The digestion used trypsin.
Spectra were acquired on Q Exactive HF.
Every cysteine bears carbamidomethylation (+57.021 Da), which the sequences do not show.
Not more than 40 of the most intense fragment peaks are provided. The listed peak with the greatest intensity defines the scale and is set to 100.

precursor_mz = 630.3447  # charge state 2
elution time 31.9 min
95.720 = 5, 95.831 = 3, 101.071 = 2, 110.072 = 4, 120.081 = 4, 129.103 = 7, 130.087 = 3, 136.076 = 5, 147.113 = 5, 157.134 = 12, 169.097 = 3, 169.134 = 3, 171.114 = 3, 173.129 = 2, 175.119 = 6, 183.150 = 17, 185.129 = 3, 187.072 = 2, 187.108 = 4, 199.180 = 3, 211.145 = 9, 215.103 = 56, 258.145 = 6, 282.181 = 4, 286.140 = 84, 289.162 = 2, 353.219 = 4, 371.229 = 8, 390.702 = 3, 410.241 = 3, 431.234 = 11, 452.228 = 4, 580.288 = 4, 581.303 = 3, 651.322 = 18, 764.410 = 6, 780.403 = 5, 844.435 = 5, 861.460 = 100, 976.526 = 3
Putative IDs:
1) VDAIPIAQYGGR (prob. 0.99)
Modified residues: none
Elemental formula: C56H90N16O17
Intensity explained: 83%
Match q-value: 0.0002
Measured neutral mass: 1258.675 Da
Ions assigned: 101.071 = imm. Q, 136.076 = imm. Y, 157.134 = int(AI-CO), 175.119 = y1, 183.150 = int(IP-CO), 185.129 = int(AI), 187.072 = int(DA), 187.108 = a2, 211.145 = int(IP), 215.103 = b2, 258.145 = a3, 282.181 = int(AIP), 286.140 = b3, 289.162 = y3, 410.241 = int(PIAQ), 431.234 = y8++, 452.228 = y4, 580.288 = y5, 651.322 = y6, 764.410 = y7, 844.435 = y8-NH3, 861.460 = y8